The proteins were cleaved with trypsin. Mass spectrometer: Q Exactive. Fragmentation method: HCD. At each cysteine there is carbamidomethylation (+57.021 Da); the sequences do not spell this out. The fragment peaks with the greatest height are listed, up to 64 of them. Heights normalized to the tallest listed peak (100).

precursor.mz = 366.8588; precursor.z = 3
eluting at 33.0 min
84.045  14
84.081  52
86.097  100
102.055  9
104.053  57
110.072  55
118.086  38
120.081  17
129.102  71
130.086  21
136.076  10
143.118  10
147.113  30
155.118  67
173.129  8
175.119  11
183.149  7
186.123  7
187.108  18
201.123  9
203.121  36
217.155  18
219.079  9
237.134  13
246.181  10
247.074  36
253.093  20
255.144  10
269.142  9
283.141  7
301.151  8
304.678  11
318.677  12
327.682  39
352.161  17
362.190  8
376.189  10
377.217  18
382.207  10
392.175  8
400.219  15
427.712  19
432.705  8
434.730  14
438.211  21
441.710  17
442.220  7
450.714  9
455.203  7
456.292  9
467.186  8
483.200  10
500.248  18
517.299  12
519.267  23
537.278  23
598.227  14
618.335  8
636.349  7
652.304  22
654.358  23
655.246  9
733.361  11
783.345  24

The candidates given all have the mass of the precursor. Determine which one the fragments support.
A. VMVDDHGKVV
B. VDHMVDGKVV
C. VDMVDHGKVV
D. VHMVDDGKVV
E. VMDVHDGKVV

Choice E, VMDVHDGKVV.

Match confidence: 99%
Identified fragments: Imm-K-17 84.081; Imm-M 104.053; Imm-H 110.072; y1 118.086; y3(2+) 173.129; a2 203.121; y2 217.155; internal DGK 301.151; y6-18(2+) 318.677; y6(2+) 327.682; internal DVH 352.161; y7(2+) 377.217; internal DGKV 400.219; b8-18(2+) 432.705; y8(2+) 434.730; internal HDGK 438.211; b8(2+) 441.710; internal DVHD 467.186; internal MDVH 483.200; y9(2+) 500.248; y5 517.299; y6-18 636.349; y6 654.358